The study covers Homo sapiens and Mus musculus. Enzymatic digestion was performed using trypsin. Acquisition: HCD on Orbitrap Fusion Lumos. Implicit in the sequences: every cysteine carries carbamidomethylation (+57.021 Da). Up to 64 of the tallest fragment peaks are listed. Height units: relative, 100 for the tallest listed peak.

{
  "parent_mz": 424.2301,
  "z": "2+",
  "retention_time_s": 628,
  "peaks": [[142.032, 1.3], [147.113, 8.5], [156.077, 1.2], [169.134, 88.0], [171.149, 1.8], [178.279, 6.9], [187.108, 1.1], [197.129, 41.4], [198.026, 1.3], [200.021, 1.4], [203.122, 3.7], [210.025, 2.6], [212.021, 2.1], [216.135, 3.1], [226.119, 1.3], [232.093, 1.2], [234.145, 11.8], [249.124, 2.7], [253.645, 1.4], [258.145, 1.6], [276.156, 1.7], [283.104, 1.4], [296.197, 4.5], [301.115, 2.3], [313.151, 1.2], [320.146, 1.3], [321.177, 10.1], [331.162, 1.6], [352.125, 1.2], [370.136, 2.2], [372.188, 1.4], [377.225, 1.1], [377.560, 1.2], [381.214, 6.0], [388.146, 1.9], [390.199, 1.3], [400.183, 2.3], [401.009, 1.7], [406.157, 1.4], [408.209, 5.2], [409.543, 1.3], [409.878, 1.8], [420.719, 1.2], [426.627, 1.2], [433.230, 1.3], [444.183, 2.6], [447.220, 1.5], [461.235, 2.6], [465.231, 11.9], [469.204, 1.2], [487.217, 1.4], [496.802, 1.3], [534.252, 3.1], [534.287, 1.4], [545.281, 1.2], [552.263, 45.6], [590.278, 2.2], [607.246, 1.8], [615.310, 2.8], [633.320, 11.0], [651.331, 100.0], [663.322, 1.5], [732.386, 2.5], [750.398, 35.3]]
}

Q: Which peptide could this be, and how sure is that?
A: {"PVVSGSSSK": 0.99}

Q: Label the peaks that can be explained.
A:
147.113 y1
169.134 a2
187.108 internal VS
197.129 b2
216.135 y2-H2O
232.093 internal SGS
234.145 y2
296.197 b3
321.177 y3
331.162 internal VSGS
390.199 y4-H2O
408.209 y4
447.220 y5-H2O
465.231 y5
534.252 y6-H2O
552.263 y6
633.320 y7-H2O
651.331 y7
732.386 y8-H2O
750.398 y8

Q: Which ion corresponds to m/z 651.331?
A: m/z 651.331 is labelled y7, which refers to the last 7 residues (VSGSSSK), charge 1+.